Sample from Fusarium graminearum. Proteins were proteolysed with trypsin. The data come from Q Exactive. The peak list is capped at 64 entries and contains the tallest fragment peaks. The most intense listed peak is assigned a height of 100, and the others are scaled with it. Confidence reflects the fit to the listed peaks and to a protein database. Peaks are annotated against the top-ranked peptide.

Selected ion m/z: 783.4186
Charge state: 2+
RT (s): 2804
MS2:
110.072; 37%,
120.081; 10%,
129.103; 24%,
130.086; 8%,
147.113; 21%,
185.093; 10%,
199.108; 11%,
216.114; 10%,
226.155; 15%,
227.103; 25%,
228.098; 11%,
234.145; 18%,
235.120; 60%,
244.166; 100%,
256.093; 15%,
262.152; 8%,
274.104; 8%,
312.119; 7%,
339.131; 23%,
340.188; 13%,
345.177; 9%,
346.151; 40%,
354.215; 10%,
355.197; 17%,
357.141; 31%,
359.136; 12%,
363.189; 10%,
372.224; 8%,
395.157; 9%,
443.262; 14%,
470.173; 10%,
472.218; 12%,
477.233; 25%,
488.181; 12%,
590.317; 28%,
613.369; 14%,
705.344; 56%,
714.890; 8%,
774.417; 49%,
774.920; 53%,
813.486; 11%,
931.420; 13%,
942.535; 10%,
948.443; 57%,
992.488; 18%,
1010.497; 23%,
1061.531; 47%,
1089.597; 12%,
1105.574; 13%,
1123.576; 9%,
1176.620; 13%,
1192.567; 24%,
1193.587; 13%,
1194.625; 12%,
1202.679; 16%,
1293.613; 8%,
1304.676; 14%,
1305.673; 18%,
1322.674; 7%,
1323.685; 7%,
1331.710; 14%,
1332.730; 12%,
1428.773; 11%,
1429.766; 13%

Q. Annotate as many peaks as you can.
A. [(147.113, "y1 +K"), (244.166, "y2 +P"), (372.224, "y3 +Q"), (443.262, "y4 +A"), (613.369, "y6 +GI"), (813.486, "y8 +SL"), (942.535, "y9 +E"), (1089.597, "y10 +F"), (1202.679, "y11 +L"), (1331.710, "y12 +E"), (1428.773, "y13 +P"), (714.890, "y13 2+"), (235.120, "b2 +HP"), (1010.497, "b9"), (1123.576, "b10 +I"), (1194.625, "b11 +A"), (1322.674, "b12 +Q"), (129.103, "y1-H2O"), (130.086, "y1-NH3"), (226.155, "y2-H2O"), (354.215, "y3-H2O"), (355.197, "y3-NH3"), (346.151, "b3-H2O"), (992.488, "b9-H2O"), (1105.574, "b10-H2O"), (1176.620, "b11-H2O"), (1304.676, "b12-H2O"), (774.417, "parent-H2O 2+"), (199.108, "int. PE-CO"), (227.103, "int. PE"), (340.188, "int. PEL"), (477.233, "int. LFES"), (110.072, "H immonium"), (120.081, "F immonium"), (774.920, "parent-H2O 2+ 13C"), (1305.673, "b12-H2O 13C"), (1323.685, "b12 13C"), (1429.766, "y13 13C")]

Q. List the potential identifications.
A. HPELFESLGIAQPK
Confidence in the match: very strong, 99%